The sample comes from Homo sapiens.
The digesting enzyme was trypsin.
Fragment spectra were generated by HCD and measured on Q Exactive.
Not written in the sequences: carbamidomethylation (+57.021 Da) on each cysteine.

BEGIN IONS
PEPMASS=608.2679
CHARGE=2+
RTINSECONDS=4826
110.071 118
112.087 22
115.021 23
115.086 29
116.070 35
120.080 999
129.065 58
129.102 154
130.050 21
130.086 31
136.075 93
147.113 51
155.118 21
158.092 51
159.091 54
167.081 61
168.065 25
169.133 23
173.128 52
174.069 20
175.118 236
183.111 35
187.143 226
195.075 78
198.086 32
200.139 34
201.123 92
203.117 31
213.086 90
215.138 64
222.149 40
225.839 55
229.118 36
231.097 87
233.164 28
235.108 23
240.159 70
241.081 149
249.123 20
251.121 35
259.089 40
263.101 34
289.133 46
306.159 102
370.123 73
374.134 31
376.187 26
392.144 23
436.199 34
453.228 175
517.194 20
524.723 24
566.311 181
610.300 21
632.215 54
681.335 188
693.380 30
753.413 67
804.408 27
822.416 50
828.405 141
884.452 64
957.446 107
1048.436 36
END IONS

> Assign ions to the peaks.
y1 +R at 175.12, y2 +M at 306.16, y3 +F at 453.23, y4 +L at 566.31, y5 +D at 681.34, y6 +F at 828.41, y7 +E at 957.45, b2 +EE at 259.09, y1-NH3 at 158.09, y2-NH3 at 289.13, y3-NH3 at 436.20, b2-H2O at 241.08, b3-H2O at 370.12, b4-H2O at 517.19, b5-H2O at 632.22, a2 at 231.10, internal DL-CO at 201.12, internal DL at 229.12, internal FD-CO at 235.11, internal FD at 263.10, internal EFD-H2O at 374.13, internal FDL at 376.19, internal EFD at 392.14, imm R-NH3 at 112.09, imm F at 120.08

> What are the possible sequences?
{"EEEFDLFMR": 0.99}

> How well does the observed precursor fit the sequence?
The m/z calculates to 608.2712, so the error is -5.4 ppm.

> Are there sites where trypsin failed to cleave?
No.